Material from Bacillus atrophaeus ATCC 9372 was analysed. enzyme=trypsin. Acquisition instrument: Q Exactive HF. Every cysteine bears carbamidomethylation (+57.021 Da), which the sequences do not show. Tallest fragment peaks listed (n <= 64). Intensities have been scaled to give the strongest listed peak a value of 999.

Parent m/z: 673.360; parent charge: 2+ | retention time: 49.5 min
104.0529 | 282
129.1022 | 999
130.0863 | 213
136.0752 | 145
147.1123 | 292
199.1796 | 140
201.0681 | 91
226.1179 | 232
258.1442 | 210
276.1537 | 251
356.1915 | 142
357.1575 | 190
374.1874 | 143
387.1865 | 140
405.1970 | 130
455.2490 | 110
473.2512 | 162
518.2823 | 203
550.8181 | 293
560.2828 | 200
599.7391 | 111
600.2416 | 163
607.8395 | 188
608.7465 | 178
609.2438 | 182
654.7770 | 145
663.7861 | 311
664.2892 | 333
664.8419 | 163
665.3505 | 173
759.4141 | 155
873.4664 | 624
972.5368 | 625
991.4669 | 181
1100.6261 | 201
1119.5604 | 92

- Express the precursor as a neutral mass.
  By the relation M = (m/z − 1.00728) × 2, M is 1344.705 Da.

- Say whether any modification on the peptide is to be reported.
  No modifications to list.

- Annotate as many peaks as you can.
  y1 +K = 147.11 | y2 +E = 276.15 | y3 +E = 405.20 | y4 +L = 518.28 | y6 +QL = 759.41 | y7 +N = 873.47 | y8 +V = 972.54 | y9 +K = 1100.63 | y9(2+) = 550.82 | y10(2+) +N = 607.84 | b3 +MNK = 374.19 | b4 +V = 473.25 | y1-H2O = 129.10 | y1-NH3 = 130.09 | y2-H2O = 258.14 | y3-H2O = 387.19 | b3-NH3 = 357.16 | b4-H2O = 455.25 | parent-NH3(2+) = 664.84 | int NQL = 356.19 | immonium M = 104.05

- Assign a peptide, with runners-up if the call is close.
  1) MNKVNQLLEEK, probability 0.99

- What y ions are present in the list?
  y1, y2, y3, y4, y6, y7, y8, y9 and y10.